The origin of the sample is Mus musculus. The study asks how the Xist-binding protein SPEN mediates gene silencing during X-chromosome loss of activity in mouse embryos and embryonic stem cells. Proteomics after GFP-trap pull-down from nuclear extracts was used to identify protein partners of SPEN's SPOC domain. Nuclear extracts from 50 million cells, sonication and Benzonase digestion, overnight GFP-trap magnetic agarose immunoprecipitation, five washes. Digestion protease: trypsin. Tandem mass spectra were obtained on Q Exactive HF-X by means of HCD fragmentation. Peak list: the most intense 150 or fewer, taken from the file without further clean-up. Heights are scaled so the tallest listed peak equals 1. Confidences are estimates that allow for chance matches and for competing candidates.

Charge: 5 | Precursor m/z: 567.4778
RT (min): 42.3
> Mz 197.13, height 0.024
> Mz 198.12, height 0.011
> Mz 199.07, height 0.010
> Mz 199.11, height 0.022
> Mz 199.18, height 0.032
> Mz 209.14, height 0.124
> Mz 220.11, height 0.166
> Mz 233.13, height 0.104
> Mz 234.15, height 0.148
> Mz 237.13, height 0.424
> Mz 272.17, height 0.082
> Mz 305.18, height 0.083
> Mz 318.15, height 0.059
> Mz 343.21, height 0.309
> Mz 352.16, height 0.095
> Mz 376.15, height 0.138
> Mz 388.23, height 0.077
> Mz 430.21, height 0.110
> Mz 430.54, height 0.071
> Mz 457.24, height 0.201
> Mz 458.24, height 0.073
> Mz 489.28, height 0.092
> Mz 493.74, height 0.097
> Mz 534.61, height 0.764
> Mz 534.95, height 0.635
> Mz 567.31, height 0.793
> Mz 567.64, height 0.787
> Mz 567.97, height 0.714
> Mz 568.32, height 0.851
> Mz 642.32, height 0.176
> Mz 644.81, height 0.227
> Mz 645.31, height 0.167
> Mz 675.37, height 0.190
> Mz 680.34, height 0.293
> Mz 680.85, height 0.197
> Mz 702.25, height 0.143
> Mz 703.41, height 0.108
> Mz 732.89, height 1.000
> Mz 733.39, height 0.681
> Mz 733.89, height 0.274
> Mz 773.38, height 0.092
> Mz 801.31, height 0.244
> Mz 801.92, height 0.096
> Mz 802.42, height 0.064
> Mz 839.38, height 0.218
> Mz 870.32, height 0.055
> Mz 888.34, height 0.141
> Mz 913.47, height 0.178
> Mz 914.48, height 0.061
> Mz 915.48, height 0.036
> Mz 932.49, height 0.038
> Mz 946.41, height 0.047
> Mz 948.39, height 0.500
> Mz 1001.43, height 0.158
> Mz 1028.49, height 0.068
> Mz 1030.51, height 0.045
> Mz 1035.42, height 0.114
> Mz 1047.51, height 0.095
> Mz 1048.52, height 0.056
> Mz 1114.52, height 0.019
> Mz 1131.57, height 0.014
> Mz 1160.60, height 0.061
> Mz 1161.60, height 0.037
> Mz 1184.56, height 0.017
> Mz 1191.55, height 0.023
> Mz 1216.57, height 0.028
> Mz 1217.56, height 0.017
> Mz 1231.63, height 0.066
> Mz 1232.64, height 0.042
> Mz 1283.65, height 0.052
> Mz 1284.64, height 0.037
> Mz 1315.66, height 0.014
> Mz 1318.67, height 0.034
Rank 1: VMVHRPQGPELDADPYDPTEKDPAR
Confidence: 90%
Lower-ranked matches: nothing close
Precursor mass error: +0.9 ppm
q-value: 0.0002
From protein: Nucleolar complex protein 4 homolog (Noc4l, Q8BHY2)
Species: Mus musculus
Ions assigned:
343.21: y3
376.15: DPY internal
430.21: y11^3
430.54: y11^3 M+1
457.24: y8^2
458.24: y4
644.81: y11^2
645.31: y11^2 M+1
680.34: b12^2
680.85: b12^2 M+1
773.38: b14^2
913.47: y8
914.48: y8 M+1
915.48: y8 M+2
1028.49: y9
1131.57: b10
1191.55: y10